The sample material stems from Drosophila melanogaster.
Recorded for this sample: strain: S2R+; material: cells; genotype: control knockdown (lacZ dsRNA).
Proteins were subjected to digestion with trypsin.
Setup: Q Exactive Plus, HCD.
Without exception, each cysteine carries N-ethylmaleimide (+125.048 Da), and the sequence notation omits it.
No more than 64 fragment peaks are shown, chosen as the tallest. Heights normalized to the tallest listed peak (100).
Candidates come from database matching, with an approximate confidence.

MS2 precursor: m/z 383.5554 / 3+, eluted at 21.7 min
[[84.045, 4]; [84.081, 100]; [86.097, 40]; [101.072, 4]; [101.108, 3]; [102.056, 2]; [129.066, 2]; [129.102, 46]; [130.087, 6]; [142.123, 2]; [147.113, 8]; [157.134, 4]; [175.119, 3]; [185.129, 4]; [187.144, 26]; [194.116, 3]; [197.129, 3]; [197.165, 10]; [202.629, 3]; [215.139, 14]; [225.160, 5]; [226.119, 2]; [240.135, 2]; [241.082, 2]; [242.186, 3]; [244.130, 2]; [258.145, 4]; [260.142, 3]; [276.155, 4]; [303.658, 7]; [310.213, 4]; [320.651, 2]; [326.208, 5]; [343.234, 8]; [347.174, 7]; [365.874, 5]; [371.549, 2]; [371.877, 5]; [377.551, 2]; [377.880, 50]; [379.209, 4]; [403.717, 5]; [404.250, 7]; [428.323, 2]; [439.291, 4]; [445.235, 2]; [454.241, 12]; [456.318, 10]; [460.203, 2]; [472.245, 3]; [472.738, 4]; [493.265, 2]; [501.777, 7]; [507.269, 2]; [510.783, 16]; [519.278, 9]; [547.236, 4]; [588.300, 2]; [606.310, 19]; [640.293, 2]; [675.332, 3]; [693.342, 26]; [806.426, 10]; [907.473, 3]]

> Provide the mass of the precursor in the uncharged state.
The neutral mass is 1147.644 Da, from (m/z − 1.00728) × 3.

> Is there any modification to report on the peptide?
Nope.

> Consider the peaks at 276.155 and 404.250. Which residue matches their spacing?
For a gap of 128.095, the match is lysine (K), with residue mass 128.095.

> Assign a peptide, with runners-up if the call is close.
1) KLTLSSDKEK: confident

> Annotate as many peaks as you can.
immonium E-H2O 84.045, immonium K-NH3 84.081, immonium L/I 86.097, a1 101.108, immonium E 102.056, y1-H2O 129.102, y1-NH3 130.087, y1 147.113, LT-CO internal 187.144, y3-NH3(2+) 194.116, LT-H2O internal 197.129, y3(2+) 202.629, LT internal 215.139, b2-NH3 225.160, b2 242.186, DK internal 244.130, y2-H2O 258.145, y4(2+) 260.142, y2 276.155, y5(2+) 303.658, b3-NH3 326.208, b3 343.234, y6(2+) 347.174, prec-H2O(3+) 377.551, prec-NH3(3+) 377.880, y7(2+) 403.717, y3 404.250, a4 428.323, b4-NH3 439.291, y8-H2O(2+) 445.235, y8(2+) 454.241, b4 456.318, SDKE internal 460.203, b9-NH3(2+) 493.265, b9(2+) 501.777, y9(2+) 510.783, y4 519.278, y5-H2O 588.300, y5 606.310, y6-H2O 675.332, y6 693.342, y7 806.426, y8 907.473

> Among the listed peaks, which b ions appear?
b2, b3, b4 and b9.

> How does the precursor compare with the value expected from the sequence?
The deviation from the calculated m/z of 383.5556 is -0.4 ppm.